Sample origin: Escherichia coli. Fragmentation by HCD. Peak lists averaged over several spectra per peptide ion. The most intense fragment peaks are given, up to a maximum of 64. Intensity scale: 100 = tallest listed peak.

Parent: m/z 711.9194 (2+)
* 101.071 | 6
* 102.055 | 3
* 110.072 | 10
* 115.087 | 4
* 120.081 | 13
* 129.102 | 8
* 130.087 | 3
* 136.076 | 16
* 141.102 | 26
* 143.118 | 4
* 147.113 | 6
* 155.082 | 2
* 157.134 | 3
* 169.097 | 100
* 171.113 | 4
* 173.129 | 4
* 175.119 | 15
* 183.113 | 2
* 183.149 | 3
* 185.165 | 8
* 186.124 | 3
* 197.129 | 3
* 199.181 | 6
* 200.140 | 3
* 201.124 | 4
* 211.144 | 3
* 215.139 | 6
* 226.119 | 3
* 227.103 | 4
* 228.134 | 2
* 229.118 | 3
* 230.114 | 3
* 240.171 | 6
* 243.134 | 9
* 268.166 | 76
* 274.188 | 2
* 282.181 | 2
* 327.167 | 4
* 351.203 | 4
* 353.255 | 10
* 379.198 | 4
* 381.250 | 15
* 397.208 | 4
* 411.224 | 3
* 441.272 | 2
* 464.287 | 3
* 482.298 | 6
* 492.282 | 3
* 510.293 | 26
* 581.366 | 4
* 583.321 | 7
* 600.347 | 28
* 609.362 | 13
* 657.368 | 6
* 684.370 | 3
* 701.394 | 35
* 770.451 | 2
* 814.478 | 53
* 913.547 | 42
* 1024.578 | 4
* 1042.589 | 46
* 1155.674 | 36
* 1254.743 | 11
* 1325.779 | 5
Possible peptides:
1. PAVLEVITPTQVR | 0.99
Monoisotopic mass: 1421.8242 Da | Explained intensity: 84% | Order not fixed by the main ion series: P9-Q11
Explained peaks:
* 101.071 | 6 = Imm-Q
* 102.055 | 3 = Imm-E
* 110.072 | 10 = unknown
* 115.087 | 4 = unknown
* 120.081 | 13 = unknown
* 129.102 | 8 = unknown
* 130.087 | 3 = unknown
* 136.076 | 16 = unknown
* 141.102 | 26 = a2
* 143.118 | 4 = internal AV-28
* 147.113 | 6 = unknown
* 155.082 | 2 = unknown
* 157.134 | 3 = unknown
* 169.097 | 100 = b2
* 171.113 | 4 = internal AV
* 173.129 | 4 = unknown
* 175.119 | 15 = y1
* 183.113 | 2 = unknown
* 183.149 | 3 = unknown
* 185.165 | 8 = unknown
* 186.124 | 3 = unknown
* 197.129 | 3 = internal IT-18
* 199.181 | 6 = unknown
* 200.140 | 3 = internal QV-28
* 201.124 | 4 = internal EV-28
* 211.144 | 3 = unknown
* 215.139 | 6 = internal IT
* 226.119 | 3 = unknown
* 227.103 | 4 = unknown
* 228.134 | 2 = internal QV
* 229.118 | 3 = internal EV
* 230.114 | 3 = internal TQ
* 240.171 | 6 = a3
* 243.134 | 9 = internal LE
* 268.166 | 76 = b3
* 274.188 | 2 = y2
* 282.181 | 2 = unknown
* 327.167 | 4 = internal PTQ
* 351.203 | 4 = y6^2
* 353.255 | 10 = a4
* 379.198 | 4 = unknown
* 381.250 | 15 = b4
* 397.208 | 4 = unknown
* 411.224 | 3 = unknown
* 441.272 | 2 = internal VLEV
* 464.287 | 3 = unknown
* 482.298 | 6 = a5
* 492.282 | 3 = b5-18
* 510.293 | 26 = b5
* 581.366 | 4 = a6
* 583.321 | 7 = y5-17
* 600.347 | 28 = y5
* 609.362 | 13 = b6
* 657.368 | 6 = unknown
* 684.370 | 3 = y6-17
* 701.394 | 35 = y6
* 770.451 | 2 = unknown
* 814.478 | 53 = y7
* 913.547 | 42 = y8
* 1024.578 | 4 = y9-18
* 1042.589 | 46 = y9
* 1155.674 | 36 = y10
* 1254.743 | 11 = y11
* 1325.779 | 5 = y12